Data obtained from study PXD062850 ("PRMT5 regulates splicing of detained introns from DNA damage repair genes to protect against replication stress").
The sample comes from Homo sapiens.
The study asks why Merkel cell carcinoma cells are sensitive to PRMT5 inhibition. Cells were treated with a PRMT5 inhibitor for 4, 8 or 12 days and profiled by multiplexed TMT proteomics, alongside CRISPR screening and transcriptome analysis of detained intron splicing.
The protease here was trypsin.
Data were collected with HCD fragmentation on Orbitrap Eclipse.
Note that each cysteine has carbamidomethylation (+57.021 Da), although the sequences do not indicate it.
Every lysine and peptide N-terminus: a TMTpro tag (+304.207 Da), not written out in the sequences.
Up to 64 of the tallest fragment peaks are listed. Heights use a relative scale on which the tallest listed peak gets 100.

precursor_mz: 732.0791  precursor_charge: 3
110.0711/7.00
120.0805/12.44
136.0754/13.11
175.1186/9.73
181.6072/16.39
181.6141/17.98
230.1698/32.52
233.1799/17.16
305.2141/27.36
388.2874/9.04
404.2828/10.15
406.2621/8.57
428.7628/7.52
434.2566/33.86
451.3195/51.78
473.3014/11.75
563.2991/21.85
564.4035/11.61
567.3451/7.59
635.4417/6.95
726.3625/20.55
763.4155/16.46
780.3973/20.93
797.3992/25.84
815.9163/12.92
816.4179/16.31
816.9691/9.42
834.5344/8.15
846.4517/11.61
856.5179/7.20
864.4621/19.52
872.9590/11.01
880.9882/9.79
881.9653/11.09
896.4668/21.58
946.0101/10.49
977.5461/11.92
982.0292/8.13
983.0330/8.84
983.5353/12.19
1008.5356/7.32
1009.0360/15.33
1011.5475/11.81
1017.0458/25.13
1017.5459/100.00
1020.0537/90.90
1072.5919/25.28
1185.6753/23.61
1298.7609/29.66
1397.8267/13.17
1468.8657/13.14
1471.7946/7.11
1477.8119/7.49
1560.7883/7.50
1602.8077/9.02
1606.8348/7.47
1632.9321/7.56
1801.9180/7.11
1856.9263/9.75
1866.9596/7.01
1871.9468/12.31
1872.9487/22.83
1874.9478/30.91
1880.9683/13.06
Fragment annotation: 136.0754 is imm Y, 305.2141 is tag ion, 406.2621 is a(1), 434.2566 is b(1), 451.3195 is y(1), 563.2991 is b(2), 564.4035 is y(2), 635.4417 is y(3), 726.3625 is b(3), 797.3992 is b(4), 834.5344 is y(5), 880.9882 is y(13)(2+), 896.4668 is b(5), 1072.5919 is y(7), 1185.6753 is y(8), 1298.7609 is y(9), 1397.8267 is y(10), 1468.8657 is y(11)
Matches: {"EEYAVLISEAQAIK, carrying a sodium ion in place of a proton (+21.982 Da) at an undetermined site": "very likely"}
Protein: Cytoplasmic dynein 1 heavy chain 1 (DYNC1H1, Q14204)
Location: 3449-3462